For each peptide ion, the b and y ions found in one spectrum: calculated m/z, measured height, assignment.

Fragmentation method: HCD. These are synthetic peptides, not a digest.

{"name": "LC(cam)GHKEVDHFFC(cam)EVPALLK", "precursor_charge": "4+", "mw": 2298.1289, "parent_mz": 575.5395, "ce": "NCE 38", "ions": [[147.11, 293, "y1"], [187.14, 16, "y3++"], [260.20, 331, "y2"], [271.19, 232, "y5++"], [274.12, 121, "b2"], [298.65, 13, "b5++"], [331.14, 19, "b3"], [363.17, 14, "b6++"], [373.28, 204, "y3"], [444.32, 200, "y4"], [457.55, 18, "b11+++"], [468.20, 143, "b4"], [538.75, 328, "b9++"], [541.37, 999, "y5"], [596.30, 44, "b5"], [612.28, 414, "b10++"], [640.44, 62, "y6"], [685.82, 290, "b11++"], [725.34, 29, "b6"], [765.83, 169, "b12++"], [769.48, 40, "y7"], [824.41, 16, "b7"], [830.36, 120, "b13++"], [879.89, 26, "b14++"], [929.51, 70, "y8"], [939.44, 55, "b8"], [1076.49, 50, "b9"], [1370.63, 13, "b11"]]}

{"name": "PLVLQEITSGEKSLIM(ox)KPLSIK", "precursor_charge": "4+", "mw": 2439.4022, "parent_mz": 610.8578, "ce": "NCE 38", "ions": [[147.11, 379, "y1"], [211.14, 999, "b2"], [260.20, 157, "y2"], [310.21, 710, "b3"], [347.23, 180, "y3"], [423.30, 322, "b4"], [460.31, 77, "y4"], [551.36, 201, "b5"], [557.37, 635, "y5"], [637.40, 84, "y11++"], [680.40, 559, "b6"], [685.46, 153, "y6"], [730.43, 113, "y13++"], [773.95, 238, "y14++"], [793.48, 186, "b7"], [824.47, 353, "y15++"], [881.01, 121, "y16++"], [1009.56, 73, "y18++"], [1058.66, 85, "y9"], [1145.70, 127, "y10"]]}

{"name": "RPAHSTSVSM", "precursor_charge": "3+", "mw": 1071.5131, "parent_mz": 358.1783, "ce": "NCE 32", "ions": [[150.06, 999, "y1"], [231.63, 426, "b4++"], [237.09, 250, "y2"], [254.16, 84, "b2"], [275.15, 330, "b5++"], [325.20, 342, "b3"], [325.67, 149, "b6++"], [369.19, 183, "b7++"], [462.26, 568, "b4"], [549.29, 129, "b5"], [650.34, 64, "b6"], [737.37, 210, "b7"]]}

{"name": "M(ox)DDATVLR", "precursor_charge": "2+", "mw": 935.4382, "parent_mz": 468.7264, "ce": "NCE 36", "ions": [[175.12, 665, "y1"], [263.07, 208, "b2"], [288.20, 361, "y2"], [378.10, 136, "b3"], [387.27, 514, "y3"], [449.13, 16, "b4"], [488.32, 711, "y4"], [559.36, 999, "y5"], [674.38, 646, "y6"], [789.41, 489, "y7"]]}

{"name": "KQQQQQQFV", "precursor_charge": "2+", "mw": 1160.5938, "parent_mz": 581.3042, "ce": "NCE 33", "ions": [[118.09, 248, "y1"], [257.16, 205, "b2"], [265.15, 999, "y2"], [321.17, 421, "b5++"], [385.20, 538, "b6++"], [393.21, 33, "y3"], [449.23, 259, "b7++"], [513.28, 410, "b4"], [522.76, 146, "b8++"], [641.34, 616, "b5"], [769.40, 660, "b6"], [897.45, 755, "b7"], [1044.52, 74, "b8"]]}

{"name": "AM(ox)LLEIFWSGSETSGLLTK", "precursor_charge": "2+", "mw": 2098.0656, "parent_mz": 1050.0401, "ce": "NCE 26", "ions": [[147.11, 35, "y1"], [219.08, 231, "b2"], [248.16, 140, "y2"], [332.16, 491, "b3"], [361.24, 155, "y3"], [445.25, 274, "b4"], [531.35, 42, "y5"], [574.29, 561, "b5"], [618.38, 59, "y6"], [687.37, 501, "b6"], [719.43, 77, "y7"], [834.44, 347, "b7"], [935.50, 201, "y9"], [992.53, 766, "y10"], [1020.52, 312, "b8"], [1079.56, 999, "y11"], [1107.55, 139, "b9"], [1265.64, 819, "y12"], [1412.71, 676, "y13"], [1525.79, 224, "y14"], [1654.83, 149, "y15"]]}

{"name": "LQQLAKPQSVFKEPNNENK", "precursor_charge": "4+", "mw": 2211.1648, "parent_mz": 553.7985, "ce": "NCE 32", "ions": [[147.11, 494, "y1"], [242.15, 963, "b2"], [261.16, 282, "y2"], [358.17, 226, "y6++"], [370.21, 140, "b3"], [504.24, 128, "y4"], [510.92, 127, "y13+++"], [553.62, 338, "y14+++"], [560.28, 162, "y9++"], [577.30, 126, "y15+++"], [609.81, 123, "y10++"], [615.00, 283, "y16+++"], [653.33, 174, "y11++"], [657.68, 326, "y17+++"], [689.36, 150, "b18+++"], [715.34, 784, "y6"], [765.88, 999, "y13++"], [844.38, 370, "y7"], [865.45, 340, "y15++"], [972.47, 175, "y8"]]}

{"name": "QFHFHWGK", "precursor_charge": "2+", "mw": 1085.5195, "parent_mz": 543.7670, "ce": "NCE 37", "ions": [[147.11, 999, "y1"], [204.13, 796, "y2"], [390.21, 947, "y3"], [406.20, 198, "y6++"], [413.19, 223, "b3"], [527.27, 549, "y4"], [560.26, 59, "b4"], [674.34, 343, "y5"], [811.40, 220, "y6"], [940.42, 52, "b7"]]}

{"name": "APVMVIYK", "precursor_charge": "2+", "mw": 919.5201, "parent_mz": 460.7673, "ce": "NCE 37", "ions": [[147.11, 415, "y1"], [169.10, 423, "b2"], [268.17, 72, "b3"], [310.18, 999, "y2"], [399.21, 18, "b4"], [423.26, 393, "y3"], [425.25, 161, "y7++"], [498.27, 35, "b5"], [522.33, 200, "y4"], [611.36, 5, "b6"], [653.37, 528, "y5"], [752.44, 364, "y6"], [849.49, 39, "y7"]]}

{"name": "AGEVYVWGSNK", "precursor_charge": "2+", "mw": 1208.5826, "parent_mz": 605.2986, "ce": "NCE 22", "ions": [[129.07, 133, "b2"], [147.11, 135, "y1"], [258.11, 538, "b3"], [357.18, 358, "b4"], [405.21, 305, "y4"], [520.24, 226, "b5"], [541.27, 102, "y9++"], [569.78, 138, "y10++"], [591.29, 717, "y5"], [619.31, 220, "b6"], [690.36, 366, "y6"], [805.39, 141, "b7"], [853.42, 999, "y7"], [952.49, 204, "y8"]]}